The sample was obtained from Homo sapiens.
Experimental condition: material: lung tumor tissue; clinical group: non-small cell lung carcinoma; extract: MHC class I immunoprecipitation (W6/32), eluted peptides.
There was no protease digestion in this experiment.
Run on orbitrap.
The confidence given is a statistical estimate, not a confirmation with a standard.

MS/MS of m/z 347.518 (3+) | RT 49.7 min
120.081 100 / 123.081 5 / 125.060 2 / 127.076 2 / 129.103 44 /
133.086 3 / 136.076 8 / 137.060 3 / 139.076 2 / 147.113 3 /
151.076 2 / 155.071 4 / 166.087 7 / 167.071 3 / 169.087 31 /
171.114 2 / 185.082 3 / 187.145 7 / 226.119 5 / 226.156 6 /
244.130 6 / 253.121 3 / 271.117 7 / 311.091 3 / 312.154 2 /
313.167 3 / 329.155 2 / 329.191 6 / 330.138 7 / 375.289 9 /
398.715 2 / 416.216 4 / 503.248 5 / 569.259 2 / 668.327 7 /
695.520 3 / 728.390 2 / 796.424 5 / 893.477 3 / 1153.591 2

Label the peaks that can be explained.
166.09 y(1) +F | 253.12 y(2) +S | 668.33 y(6) | 796.42 y(7) +K | 398.72 y(7)++ | 893.48 y(8) +P | 416.22 internal KATD | 120.08 Imm-F

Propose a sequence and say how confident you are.
FPKATDKSF
Reliability: 0.99
Runners-up: nothing close

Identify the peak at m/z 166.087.
m/z 166.087 = y(1); the last residue (F), charge 1+.

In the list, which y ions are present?
y1, y2, y6, y7 and y8.

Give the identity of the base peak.
What appears at m/z 120.081 is Imm-F, namely the immonium ion of phenylalanine.